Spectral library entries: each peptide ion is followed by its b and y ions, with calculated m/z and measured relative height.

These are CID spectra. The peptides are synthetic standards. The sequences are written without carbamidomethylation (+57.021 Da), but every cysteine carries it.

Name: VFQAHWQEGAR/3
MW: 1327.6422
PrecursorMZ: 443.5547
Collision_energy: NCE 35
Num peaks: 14
175.12 1 y1
246.16 2 y2
247.14 14 b2
303.18 3 y3
373.68 3 y6++
375.20 7 b3
432.22 4 y4
477.73 28 y8++
513.74 2 b8++
542.25 100 b9++
560.28 3 y5
583.30 1 b5
615.29 47 y10++
746.36 2 y6

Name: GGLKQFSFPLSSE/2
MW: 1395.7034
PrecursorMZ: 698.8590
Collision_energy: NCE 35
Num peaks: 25
235.09 3 y2
322.12 6 y3
356.23 2 b4
435.21 2 y4
481.76 2 b9++
484.29 5 b5
532.26 98 y5
538.30 4 b10++
581.82 8 b11++
585.30 5 y10++
625.33 9 b12++
631.36 15 b6
641.84 7 y11++
670.35 9 y12++
679.33 18 y6
718.39 15 b7
766.36 10 y7
865.46 100 b8
913.43 5 y8
962.51 2 b9
1041.49 5 y9
1075.59 23 b10
1162.63 9 b11
1169.58 2 y10
1249.66 1 b12

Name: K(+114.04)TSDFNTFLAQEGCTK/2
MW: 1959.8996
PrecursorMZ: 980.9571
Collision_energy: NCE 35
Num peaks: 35
344.19 8 b2
408.19 4 y3
431.22 5 b3
465.21 27 y4
528.24 6 b8++
546.25 17 b4
577.78 1 y10++
594.26 33 y5
684.33 1 b11++
693.32 19 b5
722.31 36 y6
748.85 1 b12++
777.37 2 b13++
793.35 100 y7
807.36 17 b6
809.36 2 y14++
859.89 2 y15++
906.43 76 y8
907.90 16 b15++
908.41 23 b7
1053.50 50 y9
1055.48 26 b8
1154.55 42 y10
1168.56 45 b9
1239.60 32 b10
1268.59 43 y11
1367.66 20 b11
1415.66 41 y12
1496.70 21 b12
1530.69 17 y13
1553.72 4 b13
1617.72 45 y14
1713.75 4 b14
1718.77 6 y15
1814.80 2 b15

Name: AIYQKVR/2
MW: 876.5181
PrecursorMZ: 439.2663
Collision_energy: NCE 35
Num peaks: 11
175.12 7 y1
185.13 9 b2
274.19 11 y2
347.21 100 y5++
402.28 18 y3
403.75 17 y6++
476.25 2 b4
530.34 22 y4
604.35 1 b5
693.40 56 y5
703.41 5 b6

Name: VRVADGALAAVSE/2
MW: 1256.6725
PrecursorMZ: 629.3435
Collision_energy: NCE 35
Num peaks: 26
235.09 37 y2
256.18 2 b2
334.16 11 y3
335.19 1 b7++
355.25 3 b3
391.73 1 b8++
405.20 12 y4
426.28 4 b4
427.25 19 b9++
462.77 68 b10++
476.24 22 y5
512.30 54 b11++
541.31 11 b5
555.82 55 b12++
579.81 1 y12++
589.32 8 y6
598.33 4 b6
669.37 12 b7
717.38 3 y8
782.45 24 b8
832.40 2 y9
853.49 40 b9
924.53 64 b10
1002.51 2 y11
1023.59 100 b11
1110.63 4 b12

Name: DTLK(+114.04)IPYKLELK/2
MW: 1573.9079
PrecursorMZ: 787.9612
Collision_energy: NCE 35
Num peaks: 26
260.20 10 y2
330.17 3 b3
389.24 6 y3
391.72 2 b6++
397.24 3 y6++
445.77 3 y7++
473.26 1 b7++
502.32 6 y4
537.30 4 b8++
572.30 14 b4
623.38 27 y9++
630.42 11 y5
658.37 9 b10++
679.92 19 y10++
685.39 28 b5
714.91 8 b11++
730.45 66 y11++
793.48 1 y6
890.53 100 y7
945.50 6 b7
1003.62 39 y8
1073.60 5 b8
1186.68 4 b9
1245.76 8 y9
1315.73 20 b10
1428.81 12 b11

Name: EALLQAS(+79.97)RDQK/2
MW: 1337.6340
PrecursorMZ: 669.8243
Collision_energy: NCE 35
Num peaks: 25
275.17 100 y2
314.17 18 b3
357.15 2 y5++
390.20 5 y3
392.67 6 y6++
427.26 24 b4
456.70 15 y7++
475.23 15 b8++
513.24 37 y8++
532.74 6 b9++
546.30 27 y4
555.31 31 b5
569.78 40 y9++
596.77 28 b10++
605.30 15 y10++
626.35 41 b6
713.30 16 y5
784.33 19 y6
793.35 2 b7
912.39 10 y7
949.45 23 b8
1025.48 2 y8
1064.48 46 b9
1138.56 6 y9
1192.54 20 b10

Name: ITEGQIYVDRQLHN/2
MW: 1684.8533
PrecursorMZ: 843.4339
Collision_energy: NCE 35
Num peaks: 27
270.12 5 y2
344.18 2 b3
383.20 2 y3
511.26 6 y4
522.76 1 y8++
529.26 5 b5
579.31 1 y9++
642.35 5 b6
643.34 4 y10++
667.36 31 y5
671.85 17 y11++
708.88 3 b12++
736.37 10 y12++
777.41 100 b13++
782.39 17 y6
786.89 48 y13++
805.41 9 b7
881.46 9 y7
904.48 4 b8
1019.50 5 b9
1044.52 24 y8
1157.61 11 y9
1175.61 6 b10
1285.66 1 y10
1303.66 8 b11
1342.69 1 y11
1416.75 28 b12

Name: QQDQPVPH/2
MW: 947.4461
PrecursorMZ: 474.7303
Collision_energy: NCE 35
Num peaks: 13
156.08 16 y1
225.13 3 y4++
253.13 48 y2
257.12 6 b2
352.20 6 y3
372.15 19 b3
410.70 6 y7++
449.25 100 y4
500.21 6 b4
577.31 10 y5
692.34 10 y6
696.33 16 b6
793.38 10 b7

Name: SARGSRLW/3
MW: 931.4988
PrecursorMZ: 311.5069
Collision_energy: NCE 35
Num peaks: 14
158.09 3 b3++
159.08 13 b2
186.60 2 b4++
205.10 21 y1
230.12 4 b5++
237.64 2 y3++
281.16 4 y4++
318.18 2 y2
364.71 46 b7++
372.20 2 b4
387.72 63 y6++
423.24 100 y7++
459.23 1 b5
474.28 5 y3